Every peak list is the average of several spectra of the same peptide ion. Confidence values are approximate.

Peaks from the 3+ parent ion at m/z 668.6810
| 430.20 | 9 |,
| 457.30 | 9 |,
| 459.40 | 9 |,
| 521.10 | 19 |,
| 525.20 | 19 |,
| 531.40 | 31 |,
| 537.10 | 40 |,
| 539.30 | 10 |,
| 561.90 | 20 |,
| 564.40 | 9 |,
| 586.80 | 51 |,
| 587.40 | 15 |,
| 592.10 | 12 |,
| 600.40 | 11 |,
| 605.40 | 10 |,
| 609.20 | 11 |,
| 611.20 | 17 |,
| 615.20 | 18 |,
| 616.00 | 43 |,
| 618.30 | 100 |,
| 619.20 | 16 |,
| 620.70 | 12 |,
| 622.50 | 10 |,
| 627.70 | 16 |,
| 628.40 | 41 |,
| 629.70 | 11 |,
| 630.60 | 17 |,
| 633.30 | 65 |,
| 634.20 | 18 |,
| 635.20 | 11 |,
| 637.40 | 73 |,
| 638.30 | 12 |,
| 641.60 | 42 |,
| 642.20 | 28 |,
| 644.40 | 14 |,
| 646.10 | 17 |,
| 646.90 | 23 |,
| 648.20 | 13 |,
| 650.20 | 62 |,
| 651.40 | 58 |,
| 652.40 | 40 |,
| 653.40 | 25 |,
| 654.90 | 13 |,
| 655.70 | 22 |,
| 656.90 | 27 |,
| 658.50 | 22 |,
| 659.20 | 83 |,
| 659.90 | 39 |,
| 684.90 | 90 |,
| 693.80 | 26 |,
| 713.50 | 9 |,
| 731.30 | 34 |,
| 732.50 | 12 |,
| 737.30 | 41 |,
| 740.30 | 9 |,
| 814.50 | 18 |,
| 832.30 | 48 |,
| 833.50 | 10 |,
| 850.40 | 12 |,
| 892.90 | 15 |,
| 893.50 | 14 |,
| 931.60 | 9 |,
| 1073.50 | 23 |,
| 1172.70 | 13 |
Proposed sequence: LPAQDPPPEQVTLSPESAK
Certainty: 0.90
PTMs: none; Elemental formula: C88H142N22O31; Share of listed intensity explained: 40%; Bond coverage: 7 of 18; Protein match: Heat shock protein 104 (hsp104, O94641); Position in protein: 75-93; Organism: Schizosaccharomyces pombe; Order taken from the database: L1-D5, P6-Q10, P15-E16, S17-K19
Assignments: {"525.20": "b5", "531.40": "y5", "537.10": "b10²⁺", "586.80": "b11²⁺", "618.30": "y6", "619.20": "y6 M+1", "628.40": "b12-H2O²⁺", "637.40": "b12²⁺", "684.90": "b13-H2O²⁺", "693.80": "b13²⁺", "731.30": "y7", "737.30": "b14²⁺", "740.30": "y14²⁺", "832.30": "y8", "850.40": "b16²⁺", "931.60": "y9", "1073.50": "b10", "1172.70": "b11"}

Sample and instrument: Species of origin: Schizosaccharomyces pombe. Peptides were fragmented with CID. Fragment tolerance: 0.5 m/z.